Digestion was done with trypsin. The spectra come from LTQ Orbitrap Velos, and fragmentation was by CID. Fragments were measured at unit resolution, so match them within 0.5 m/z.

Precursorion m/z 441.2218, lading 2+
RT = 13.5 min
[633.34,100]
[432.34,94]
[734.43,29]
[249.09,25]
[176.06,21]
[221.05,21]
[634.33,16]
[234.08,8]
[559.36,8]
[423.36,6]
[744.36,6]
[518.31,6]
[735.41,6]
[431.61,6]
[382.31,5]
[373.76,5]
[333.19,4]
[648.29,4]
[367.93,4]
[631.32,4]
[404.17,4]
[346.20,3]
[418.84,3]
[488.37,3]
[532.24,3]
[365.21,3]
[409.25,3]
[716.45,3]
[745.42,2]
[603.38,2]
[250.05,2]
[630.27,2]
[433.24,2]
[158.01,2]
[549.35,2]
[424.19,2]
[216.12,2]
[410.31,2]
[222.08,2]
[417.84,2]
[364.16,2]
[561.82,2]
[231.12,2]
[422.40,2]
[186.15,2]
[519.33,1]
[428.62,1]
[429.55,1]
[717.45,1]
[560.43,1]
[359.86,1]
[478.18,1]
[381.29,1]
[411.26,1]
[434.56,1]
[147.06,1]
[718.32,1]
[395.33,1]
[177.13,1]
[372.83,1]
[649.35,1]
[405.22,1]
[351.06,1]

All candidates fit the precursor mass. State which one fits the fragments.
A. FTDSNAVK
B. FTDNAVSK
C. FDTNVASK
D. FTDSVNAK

Choose B, FTDNAVSK. Matched b and y ions: 10 for A, 13 for B, 10 for C and 10 for D.

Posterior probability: 99%
Explained peaks:
a_2: 221.05
y_2: 234.08
b_2: 249.09
y_3: 333.19
b_3-18: 346.20
y_4: 404.17
y_4 isotope: 405.22
precursor-18^2+: 432.34
y_5: 518.31
y_5 isotope: 519.33
b_5-17: 532.24
b_6-18: 630.27
b_6-17: 631.32
y_6: 633.34
y_6 isotope: 634.33
b_6: 648.29
b_6 isotope: 649.35
y_7-18: 716.45
y_7-18 isotope: 717.45
y_7: 734.43